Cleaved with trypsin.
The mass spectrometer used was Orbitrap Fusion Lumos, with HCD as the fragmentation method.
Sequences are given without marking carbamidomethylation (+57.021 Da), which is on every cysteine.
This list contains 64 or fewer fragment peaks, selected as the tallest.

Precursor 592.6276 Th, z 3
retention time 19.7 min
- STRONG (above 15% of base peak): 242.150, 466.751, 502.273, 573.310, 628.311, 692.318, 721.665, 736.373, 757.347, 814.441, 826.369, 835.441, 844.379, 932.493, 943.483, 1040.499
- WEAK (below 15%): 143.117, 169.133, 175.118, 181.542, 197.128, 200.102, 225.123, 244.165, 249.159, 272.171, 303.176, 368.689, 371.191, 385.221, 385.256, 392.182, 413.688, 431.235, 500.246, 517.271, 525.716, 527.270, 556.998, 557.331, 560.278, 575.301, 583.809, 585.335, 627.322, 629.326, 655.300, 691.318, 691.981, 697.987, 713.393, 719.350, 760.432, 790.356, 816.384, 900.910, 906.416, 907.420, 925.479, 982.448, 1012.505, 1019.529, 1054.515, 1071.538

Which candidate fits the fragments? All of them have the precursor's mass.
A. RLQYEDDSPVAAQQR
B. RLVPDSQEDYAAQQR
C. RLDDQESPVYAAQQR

Which one? C, RLDDQESPVYAAQQR.

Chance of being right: 0.99
Annotated peaks: internal PV-CO at 169.133, y1 at 175.118, internal PV at 197.128, internal AQ at 200.102, y2 at 303.176, y6²⁺ at 368.689, b3 at 385.221, b7-H2O²⁺ at 413.688, y3 at 431.235, y8²⁺ at 466.751, b4 at 500.246, y4 at 502.273, y5 at 573.310, b5 at 628.311, y6-NH3 at 719.350, y6 at 736.373, b6 at 757.347, a7 at 816.384, b7-H2O at 826.369, y7 at 835.441, b7 at 844.379, y8 at 932.493, a9 at 1012.505, y9 at 1019.529, b9 at 1040.499